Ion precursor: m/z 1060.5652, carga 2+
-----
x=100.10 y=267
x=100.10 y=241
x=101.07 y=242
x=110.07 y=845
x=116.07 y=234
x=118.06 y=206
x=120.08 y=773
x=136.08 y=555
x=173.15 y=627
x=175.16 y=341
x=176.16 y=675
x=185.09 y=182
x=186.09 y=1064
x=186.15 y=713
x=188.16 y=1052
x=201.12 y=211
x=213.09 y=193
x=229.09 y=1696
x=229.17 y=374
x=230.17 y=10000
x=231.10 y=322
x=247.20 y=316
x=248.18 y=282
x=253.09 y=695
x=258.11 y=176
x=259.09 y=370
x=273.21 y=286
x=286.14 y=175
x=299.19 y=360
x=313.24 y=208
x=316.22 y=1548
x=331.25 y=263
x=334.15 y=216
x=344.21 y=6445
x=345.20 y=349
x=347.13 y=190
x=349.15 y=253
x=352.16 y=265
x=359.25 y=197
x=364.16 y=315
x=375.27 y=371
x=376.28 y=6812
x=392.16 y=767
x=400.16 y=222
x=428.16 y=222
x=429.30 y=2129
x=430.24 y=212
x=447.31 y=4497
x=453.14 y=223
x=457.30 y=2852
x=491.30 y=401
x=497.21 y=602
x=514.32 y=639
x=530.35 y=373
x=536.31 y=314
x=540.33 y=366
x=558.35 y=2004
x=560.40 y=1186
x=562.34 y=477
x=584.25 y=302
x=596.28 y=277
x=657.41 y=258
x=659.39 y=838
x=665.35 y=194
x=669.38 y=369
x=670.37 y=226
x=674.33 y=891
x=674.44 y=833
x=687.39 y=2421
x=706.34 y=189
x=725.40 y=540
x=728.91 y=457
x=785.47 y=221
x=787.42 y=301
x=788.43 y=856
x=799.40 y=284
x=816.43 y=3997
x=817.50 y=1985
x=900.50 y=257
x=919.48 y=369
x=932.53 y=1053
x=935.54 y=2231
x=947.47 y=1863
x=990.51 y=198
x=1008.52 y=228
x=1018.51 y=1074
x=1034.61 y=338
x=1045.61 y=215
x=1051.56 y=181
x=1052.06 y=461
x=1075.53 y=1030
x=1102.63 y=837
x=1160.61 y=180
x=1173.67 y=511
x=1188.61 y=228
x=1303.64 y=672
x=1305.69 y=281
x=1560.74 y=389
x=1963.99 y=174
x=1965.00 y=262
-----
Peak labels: int. TE-H2O = 213.09, intact tag = 230.17, int. TE = 231.10, int. E[+14.0157]N = 258.11, int. EE = 259.09, int. GLD = 286.14, a1 = 316.22, b1 = 344.21, y1-NH3 = 359.25, y1 = 376.28, a2 = 429.30, y2 = 447.31, b2 = 457.30, a3 = 530.35, b3-H2O = 540.33, b3 = 558.35, y3 = 560.40, y4-NH3 = 657.41, a4 = 659.39, b4-H2O = 669.38, b4-NH3 = 670.37, y4 = 674.44, b4 = 687.39, a5 = 788.43, b5-NH3 = 799.40, b5 = 816.43, y5 = 817.50, a6 = 919.48, y6 = 932.53, b6 = 947.47, a7 = 990.51, b7 = 1018.51, y7 = 1045.61, parent-H2O++ = 1051.56, parent-NH3++ = 1052.06, b8 = 1075.53, y8 = 1102.63, a9 = 1160.61, y9 = 1173.67, b9 = 1188.61, b10 = 1303.64, b12 = 1560.74
Proposed sequence: [+229.1629]-NLTEEMAGLDE[+14.0157]NIAK[+229.1629], strong, 90%
PTMs: a TMT 6/10/11-plex tag on the N-terminus, methylation on E11 and a TMT 6/10/11-plex tag on K15 | Molecular formula: C85[13C]8H156N20[15N]2O31S | Monoisotopic mass: 2119.1237 Da | Precursor mass error: -3.7 ppm | Intensity explained: 70% | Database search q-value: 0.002 | Neutral mass: 2119.116 Da | Residues the ladder does not order: none

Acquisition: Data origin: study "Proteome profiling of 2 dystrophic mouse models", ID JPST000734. Sample source (organism): Mus musculus. The sample: strain: C57BL/6 background; material: tibialis anterior muscle; health: mixed: healthy and Duchenne muscular dystrophy models; multiplexed genotypes: wild type, mdx, mdx52 (3 mice each); fraction: IEF fraction 26. The digestion used trypsin. The spectra come from Q Exactive, and fragmentation was by HCD.